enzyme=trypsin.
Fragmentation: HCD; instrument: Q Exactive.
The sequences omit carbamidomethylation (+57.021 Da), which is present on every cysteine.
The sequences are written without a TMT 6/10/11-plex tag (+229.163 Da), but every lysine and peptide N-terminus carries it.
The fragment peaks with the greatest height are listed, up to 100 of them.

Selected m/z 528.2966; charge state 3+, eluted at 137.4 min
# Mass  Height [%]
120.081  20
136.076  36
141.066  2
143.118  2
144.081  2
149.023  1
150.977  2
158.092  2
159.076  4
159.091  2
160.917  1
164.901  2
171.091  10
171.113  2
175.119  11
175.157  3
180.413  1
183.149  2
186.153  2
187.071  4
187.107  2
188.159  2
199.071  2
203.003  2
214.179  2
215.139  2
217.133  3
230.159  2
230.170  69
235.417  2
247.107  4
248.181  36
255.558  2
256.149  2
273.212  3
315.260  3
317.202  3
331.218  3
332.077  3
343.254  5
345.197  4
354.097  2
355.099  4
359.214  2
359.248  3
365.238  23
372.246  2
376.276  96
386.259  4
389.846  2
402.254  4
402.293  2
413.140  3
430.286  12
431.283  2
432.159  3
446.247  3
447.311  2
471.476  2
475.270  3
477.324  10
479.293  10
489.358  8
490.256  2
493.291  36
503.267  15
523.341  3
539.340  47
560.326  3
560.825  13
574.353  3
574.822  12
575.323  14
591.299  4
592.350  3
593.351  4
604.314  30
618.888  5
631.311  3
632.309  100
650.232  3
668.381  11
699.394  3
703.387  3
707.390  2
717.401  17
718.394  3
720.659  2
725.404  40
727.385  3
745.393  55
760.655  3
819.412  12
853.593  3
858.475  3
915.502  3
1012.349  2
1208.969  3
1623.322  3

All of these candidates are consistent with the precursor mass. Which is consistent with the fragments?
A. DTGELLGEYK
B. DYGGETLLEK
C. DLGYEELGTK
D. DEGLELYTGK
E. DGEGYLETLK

A (DTGELLGEYK). Per candidate, the matched b and y ions number 11 for A, 2 for B, 3 for C, 2 for D and 3 for E.

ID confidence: confident
Peak assignments:
| m/z | ion |
|---|---|
| 136.076 | imm. Y |
| 141.066 | TG-H2O internal |
| 143.118 | LG-CO internal |
| 159.076 | TG internal |
| 171.113 | LG internal |
| 187.071 | GE internal |
| 230.170 | whole tag |
| 317.202 | a1 |
| 345.197 | b1 |
| 359.248 | y1-NH3 |
| 376.276 | y1 |
| 446.247 | b2 |
| 475.270 | a3 |
| 503.267 | b3 |
| 539.340 | y2 |
| 604.314 | a4 |
| 632.309 | b4 |
| 668.381 | y3 |
| 707.390 | y4-H2O |
| 717.401 | a5 |
| 725.404 | y4 |
| 727.385 | b5-H2O |
| 745.393 | b5 |
| 858.475 | b6 |
| 915.502 | b7 |